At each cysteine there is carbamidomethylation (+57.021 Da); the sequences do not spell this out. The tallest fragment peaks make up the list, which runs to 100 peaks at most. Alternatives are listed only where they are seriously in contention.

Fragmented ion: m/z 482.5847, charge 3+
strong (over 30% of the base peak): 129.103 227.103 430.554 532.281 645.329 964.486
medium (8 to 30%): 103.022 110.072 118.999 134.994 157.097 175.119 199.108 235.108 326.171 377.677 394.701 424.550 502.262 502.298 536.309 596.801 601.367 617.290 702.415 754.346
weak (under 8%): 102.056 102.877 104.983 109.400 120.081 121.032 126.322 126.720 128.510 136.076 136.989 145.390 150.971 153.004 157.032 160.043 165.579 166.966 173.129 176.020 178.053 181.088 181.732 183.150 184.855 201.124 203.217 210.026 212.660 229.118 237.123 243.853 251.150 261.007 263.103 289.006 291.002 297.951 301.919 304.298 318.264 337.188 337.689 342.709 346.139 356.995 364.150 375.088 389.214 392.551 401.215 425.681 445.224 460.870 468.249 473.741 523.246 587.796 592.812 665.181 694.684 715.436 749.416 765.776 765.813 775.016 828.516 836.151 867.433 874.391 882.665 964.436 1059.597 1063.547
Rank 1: [Carbamyl]-IPEVPLHDTPER - almost certain, 99%
Modifications: carbamylation on the N-terminus
Theoretical neutral mass: 1444.7310 Da
Precursor error: +0.8 ppm
Bonds covered: 10 of 11
Taxon: Homo sapiens
Measured neutral mass: 1444.732 Da
Marked peaks: 102.056 is imm(E), 110.072 is imm(H), 129.103 is a1, 157.097 is b1, 175.119 is y1, 199.108 is internal-TP, 201.124 is internal-EV-CO, 227.103 is internal-PE, 229.118 is internal-EV, 251.150 is internal-LH, 326.171 is internal-PEV, 377.677 is y6^2+, 401.215 is y3, 430.554 is y11^3+, 473.741 is y8-H2O^2+, 502.262 is y4, 532.281 is y9^2+, 536.309 is internal-PEVPL, 587.796 is y10-H2O^2+, 596.801 is y10^2+, 617.290 is y5, 645.329 is y11^2+, 754.346 is y6, 867.433 is y7, 964.486 is y8, 1063.547 is y9

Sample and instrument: Sampled organism(s): Homo sapiens. Sample details: strain: U2OS; material: cells; method: Q Exactive HF; fraction: F2. The digesting enzyme was trypsin. Fragmentation method: HCD.